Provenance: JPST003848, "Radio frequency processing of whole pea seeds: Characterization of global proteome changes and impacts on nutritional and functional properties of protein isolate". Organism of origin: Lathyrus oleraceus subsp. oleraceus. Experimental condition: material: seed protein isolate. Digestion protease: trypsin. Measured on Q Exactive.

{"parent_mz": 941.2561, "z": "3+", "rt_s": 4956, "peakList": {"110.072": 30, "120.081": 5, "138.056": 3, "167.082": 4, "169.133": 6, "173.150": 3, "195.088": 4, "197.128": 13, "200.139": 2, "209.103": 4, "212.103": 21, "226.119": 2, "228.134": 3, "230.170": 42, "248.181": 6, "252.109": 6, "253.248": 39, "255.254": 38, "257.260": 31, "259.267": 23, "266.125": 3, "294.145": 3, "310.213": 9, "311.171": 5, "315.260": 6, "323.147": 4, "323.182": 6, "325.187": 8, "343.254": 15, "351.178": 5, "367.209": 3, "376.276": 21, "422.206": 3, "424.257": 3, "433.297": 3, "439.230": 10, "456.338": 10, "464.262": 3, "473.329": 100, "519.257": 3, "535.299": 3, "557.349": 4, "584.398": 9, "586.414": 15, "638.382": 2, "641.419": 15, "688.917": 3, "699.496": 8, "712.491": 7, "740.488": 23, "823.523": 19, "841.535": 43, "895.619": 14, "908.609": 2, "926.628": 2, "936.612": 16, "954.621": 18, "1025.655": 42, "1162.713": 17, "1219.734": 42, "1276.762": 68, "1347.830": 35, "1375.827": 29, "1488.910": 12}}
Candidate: [+229.1629]-LLQGVTIAHGGVLPNINPVLLPK[+229.1629]
Est. probability: 99%
Modifications: a TMT 6/10/11-plex tag on the N-terminus and a TMT 6/10/11-plex tag on K23 | Molecular formula: C126[13C]8H227N31[15N]2O32 | Theoretical neutral mass: 2820.7359 Da | Explained intensity: 80% | Backbone bonds with an ion: 18 of 22 | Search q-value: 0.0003 | Protein: Histone H2A (KIW84_030531, A0A9D4XNC8) | Protein's organism: Pisum sativum | Measured neutral mass: 2820.746 Da | Residues whose order the peaks leave open: P14-N17, P18-V19
Fragment assignments:
mz,ion
376.276,y1
473.329,y2
586.414,y3
699.496,y4
895.619,y6
343.254,b1
456.338,b2
584.398,b3
641.419,b4
740.488,b5
841.535,b6
954.621,b7
1025.655,b8
1162.713,b9
1219.734,b10
1276.762,b11
1375.827,b12
1488.910,b13
823.523,b6-H2O
936.612,b7-H2O
315.260,a1
712.491,a5
926.628,a7
1347.830,a12
169.133,int PV-CO
195.088,int HG
197.128,int PV
200.139,int NI-CO
209.103,int AH
212.103,int PN
228.134,int NI
252.109,int HGG
266.125,int AHG
310.213,int VLP
311.171,int NPV
323.147,int AHGG
325.187,int LPN
351.178,int HGGV
424.257,int VLPN
439.230,int PNIN
110.072,Imm-H
230.170,tag ion